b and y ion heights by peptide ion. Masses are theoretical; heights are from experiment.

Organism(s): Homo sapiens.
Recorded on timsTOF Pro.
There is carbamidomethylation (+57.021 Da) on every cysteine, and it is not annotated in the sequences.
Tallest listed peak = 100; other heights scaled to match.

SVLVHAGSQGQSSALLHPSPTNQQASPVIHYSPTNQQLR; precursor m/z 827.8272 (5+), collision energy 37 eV
664.378 35 b7
820.431 56 y14++
836.942 46 b17++
855.950 63 y15++
856.464 100 y7
919.979 44 y16++
936.490 32 b10
943.496 37 y8
1028.035 65 b21++

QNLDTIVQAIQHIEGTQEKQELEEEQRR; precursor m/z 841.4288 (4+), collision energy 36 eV
243.109 54 b2
356.193 69 b3
471.220 57 b4
480.249 57 y7++
672.847 78 y10++
685.352 27 b6
717.364 42 y5
880.432 44 y14++
944.953 70 y15++
945.489 52 b17++
959.490 66 y7
1001.495 100 y16++
1134.054 74 y18++
1190.596 67 y19++

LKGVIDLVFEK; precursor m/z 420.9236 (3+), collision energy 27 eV
276.155 100 y2
398.276 50 b4
423.224 49 y3
511.360 54 b5
522.292 44 y4
626.387 30 b6
750.403 63 y6

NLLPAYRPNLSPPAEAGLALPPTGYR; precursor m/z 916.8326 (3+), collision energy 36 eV
228.134 73 b2
341.218 66 b3
395.204 45 y3
496.251 27 y4
509.308 37 b5
520.288 55 b9++
593.304 12 y5
668.872 46 b12++
690.357 100 y6
755.407 61 y15++
803.441 84 y7
817.438 51 b15++
828.473 33 b7
852.957 67 b16++
874.478 42 y8
881.468 36 b17++
925.525 59 b8
938.010 50 b18++
961.013 56 y19++
973.528 53 b19++
987.562 35 y9
1039.568 13 b9
1044.584 24 y10
1115.621 17 y11
1156.113 40 y22++
1204.640 45 y23++
1206.158 58 b24++
1239.684 18 b11

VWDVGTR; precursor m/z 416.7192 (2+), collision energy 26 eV
286.155 21 b2
333.188 48 y3
401.182 23 b3
432.257 46 y4
500.250 33 b4
547.283 100 y5
557.272 18 b5
733.363 59 y6

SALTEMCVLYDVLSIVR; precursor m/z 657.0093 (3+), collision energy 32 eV
502.251 100 b5
587.388 51 y5
686.456 83 y6
793.322 47 b7
801.483 63 y7

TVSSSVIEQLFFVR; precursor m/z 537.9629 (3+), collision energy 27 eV
421.256 75 y3
462.219 100 b5
561.288 70 b6
568.324 60 y4
681.408 34 y5
809.467 53 y6
938.509 46 y7
1051.594 40 y8